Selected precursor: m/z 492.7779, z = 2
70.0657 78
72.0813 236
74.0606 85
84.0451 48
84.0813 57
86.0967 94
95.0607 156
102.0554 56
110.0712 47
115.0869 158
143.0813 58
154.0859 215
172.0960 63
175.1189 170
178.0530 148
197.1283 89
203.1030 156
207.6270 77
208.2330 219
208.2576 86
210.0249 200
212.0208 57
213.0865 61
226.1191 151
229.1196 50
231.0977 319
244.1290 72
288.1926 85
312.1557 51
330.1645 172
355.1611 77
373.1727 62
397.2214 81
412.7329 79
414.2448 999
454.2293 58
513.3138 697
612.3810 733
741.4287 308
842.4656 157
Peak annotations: y1 175.1189; y4 414.2448; y5 513.3138; y6 612.3810; y7 741.4287; y8 842.4656; b2 143.0813; b3 244.1290; b4 373.1727; y4-NH3 397.2214; y8-H2O 2+ 412.7329; b3-H2O 226.1191; b4-H2O 355.1611; b5-H2O 454.2293; a2 115.0869; int VP 197.1283; int TE-CO 203.1030; int TE-H2O 213.0865; int EV 229.1196; int TE 231.0977; int TEV-H2O 312.1557; int TEV 330.1645; imm. P 70.0657; imm. V 72.0813; imm. T 74.0606; imm. E-H2O 84.0451; imm. E 102.0554
First choice: AATEVVPAAR (high)
Monoisotopic mass: 983.5400 Da
Precursor mass error: +1.3 ppm
Share of listed intensity explained: 78%
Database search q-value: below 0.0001
Protein match: Amidohydrolase-related domain-containing protein (RAM_41475, A0A9R0P5U6)
Observed mass: 983.541 Da
Order not shown by the fragments: P7-A9

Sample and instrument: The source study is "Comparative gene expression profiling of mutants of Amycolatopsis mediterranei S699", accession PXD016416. In terms of species, the sample is from Amycolatopsis mediterranei S699. Proteins were cut into peptides with trypsin. The peptides were measured on Q Exactive.